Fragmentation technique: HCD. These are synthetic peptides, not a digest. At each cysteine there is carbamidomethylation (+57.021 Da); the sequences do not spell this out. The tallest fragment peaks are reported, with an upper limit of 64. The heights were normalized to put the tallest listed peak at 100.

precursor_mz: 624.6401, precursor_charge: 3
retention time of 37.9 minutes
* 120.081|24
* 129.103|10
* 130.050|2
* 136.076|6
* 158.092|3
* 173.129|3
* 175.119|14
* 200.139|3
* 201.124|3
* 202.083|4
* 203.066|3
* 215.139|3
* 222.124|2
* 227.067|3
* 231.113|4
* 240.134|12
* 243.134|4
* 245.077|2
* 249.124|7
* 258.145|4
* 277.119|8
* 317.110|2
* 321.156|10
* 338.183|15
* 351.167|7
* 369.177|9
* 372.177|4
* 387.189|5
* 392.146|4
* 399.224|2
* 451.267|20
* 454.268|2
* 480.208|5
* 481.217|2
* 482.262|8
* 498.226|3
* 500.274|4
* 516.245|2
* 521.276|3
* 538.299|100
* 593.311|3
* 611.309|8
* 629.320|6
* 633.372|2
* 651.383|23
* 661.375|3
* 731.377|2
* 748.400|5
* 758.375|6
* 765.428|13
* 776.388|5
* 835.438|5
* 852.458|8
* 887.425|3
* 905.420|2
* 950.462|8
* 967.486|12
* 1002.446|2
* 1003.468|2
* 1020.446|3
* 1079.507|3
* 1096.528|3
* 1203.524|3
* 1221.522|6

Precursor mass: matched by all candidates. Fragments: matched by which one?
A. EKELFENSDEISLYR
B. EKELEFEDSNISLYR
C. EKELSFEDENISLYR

(B)

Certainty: 0.99
Annotated peaks: 120.081: imm F; 136.076: imm Y; 158.092: y1-NH3; 173.129: int(IS-CO); 175.119: y1; 201.124: int(IS); 202.083: int(SN); 203.066: int(DS); 215.139: int(EL-CO); 227.067: int(ED-H2O); 240.134: b2-H2O; 243.134: int(EL); 245.077: int(ED); 249.124: int(EF-CO); 258.145: b2; 277.119: int(EF); 317.110: int(DSN); 321.156: y2-NH3; 338.183: y2; 369.177: b3-H2O; 372.177: int(ELE); 387.189: b3; 392.146: int(FED); 451.267: y3; 482.262: b4-H2O; 500.274: b4; 521.276: y4-NH3; 538.299: y4; 611.309: b5-H2O; 629.320: b5; 633.372: y5-H2O; 651.383: y5; 748.400: y6-NH3; 758.375: b6-H2O; 765.428: y6; 776.388: b6; 835.438: y7-NH3; 852.458: y7; 905.420: b7; 950.462: y8-NH3; 967.486: y8; 1002.446: b8-H2O; 1020.446: b8; 1079.507: y9-NH3; 1096.528: y9; 1203.524: b10-H2O; 1221.522: b10